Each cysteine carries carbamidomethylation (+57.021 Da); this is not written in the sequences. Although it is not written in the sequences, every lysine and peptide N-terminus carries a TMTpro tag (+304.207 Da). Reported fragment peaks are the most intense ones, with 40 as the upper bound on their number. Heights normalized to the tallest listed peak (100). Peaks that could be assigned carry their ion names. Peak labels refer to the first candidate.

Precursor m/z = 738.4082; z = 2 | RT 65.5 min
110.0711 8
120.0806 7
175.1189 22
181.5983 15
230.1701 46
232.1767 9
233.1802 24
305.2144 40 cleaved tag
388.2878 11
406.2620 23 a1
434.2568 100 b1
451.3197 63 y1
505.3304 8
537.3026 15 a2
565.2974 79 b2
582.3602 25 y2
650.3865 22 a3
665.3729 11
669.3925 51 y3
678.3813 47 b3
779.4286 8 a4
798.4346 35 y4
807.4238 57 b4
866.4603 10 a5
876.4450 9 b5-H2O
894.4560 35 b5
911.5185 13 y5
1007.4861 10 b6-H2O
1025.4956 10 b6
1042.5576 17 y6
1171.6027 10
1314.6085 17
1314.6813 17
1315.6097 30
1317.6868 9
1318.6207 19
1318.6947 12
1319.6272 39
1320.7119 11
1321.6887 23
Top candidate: EMIESMK
Match confidence: 99%
Mods: only the fixed ones
Precursor mass error: -0.1 ppm
Matched intensity: 66%
Cleavages seen: 6 of 6
Order taken from the database: none

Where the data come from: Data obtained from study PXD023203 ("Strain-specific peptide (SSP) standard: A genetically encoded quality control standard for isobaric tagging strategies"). Material from Mus musculus was analysed. Mouse liver proteins digested with trypsin, peptides labelled with TMTpro 16-plex, pooled 1:1 across channels, C18 SPE; Orbitrap Eclipse LC-MS with hrMS2, SPS-MS3 or RTS-MS3 acquisition, with or without FAIMS. The sample: material: liver; mixed channels: liver from 8 mouse strains (129S1/SvImJ, A/J, C57BL/6J, CAST/EiJ, NOD/ShiLtJ, NZO/HlLtJ, PWK/PhJ, WSB/EiJ). The digest was prepared with trypsin. Acquisition: HCD on Orbitrap Eclipse.